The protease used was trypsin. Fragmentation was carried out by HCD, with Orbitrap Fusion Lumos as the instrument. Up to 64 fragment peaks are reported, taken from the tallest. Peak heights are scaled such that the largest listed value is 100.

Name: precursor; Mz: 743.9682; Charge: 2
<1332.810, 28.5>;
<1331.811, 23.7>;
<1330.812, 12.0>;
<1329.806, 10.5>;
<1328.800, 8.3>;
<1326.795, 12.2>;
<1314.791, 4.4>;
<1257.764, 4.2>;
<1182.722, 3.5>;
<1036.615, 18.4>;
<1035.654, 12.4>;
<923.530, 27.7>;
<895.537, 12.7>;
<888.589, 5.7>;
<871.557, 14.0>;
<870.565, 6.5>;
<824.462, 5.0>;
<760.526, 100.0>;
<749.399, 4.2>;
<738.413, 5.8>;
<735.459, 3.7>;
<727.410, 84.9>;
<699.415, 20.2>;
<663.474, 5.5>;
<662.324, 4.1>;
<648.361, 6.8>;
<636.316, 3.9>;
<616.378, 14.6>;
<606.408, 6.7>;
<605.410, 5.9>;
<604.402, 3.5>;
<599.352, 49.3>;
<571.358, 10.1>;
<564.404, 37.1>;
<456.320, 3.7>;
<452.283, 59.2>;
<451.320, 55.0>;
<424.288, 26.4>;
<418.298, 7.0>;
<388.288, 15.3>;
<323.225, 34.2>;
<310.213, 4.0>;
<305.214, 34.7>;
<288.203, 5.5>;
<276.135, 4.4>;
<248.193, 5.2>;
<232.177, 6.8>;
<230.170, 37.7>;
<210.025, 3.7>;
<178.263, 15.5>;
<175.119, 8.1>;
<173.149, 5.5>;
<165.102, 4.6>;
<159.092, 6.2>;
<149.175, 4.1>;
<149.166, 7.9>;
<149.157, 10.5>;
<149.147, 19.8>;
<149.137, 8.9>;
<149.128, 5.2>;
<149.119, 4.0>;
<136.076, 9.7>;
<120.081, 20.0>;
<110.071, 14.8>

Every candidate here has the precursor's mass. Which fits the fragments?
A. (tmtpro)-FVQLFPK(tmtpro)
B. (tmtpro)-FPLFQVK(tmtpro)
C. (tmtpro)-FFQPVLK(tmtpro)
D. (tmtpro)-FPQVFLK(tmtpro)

Best fit: C

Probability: 0.99
Matched peaks:
* 120.081 = immonium F
* 276.135 = internal-FQ
* 305.214 = intact tag
* 310.213 = internal-PVL
* 424.288 = a1
* 451.320 = y1
* 452.283 = b1
* 564.404 = y2
* 571.358 = a2
* 599.352 = b2
* 663.474 = y3
* 699.415 = a3
* 727.410 = b3
* 735.459 = precursor-NH3++
* 760.526 = y4
* 824.462 = b4
* 871.557 = y5-NH3
* 888.589 = y5
* 895.537 = a5
* 923.530 = b5
* 1035.654 = y6
* 1036.615 = b6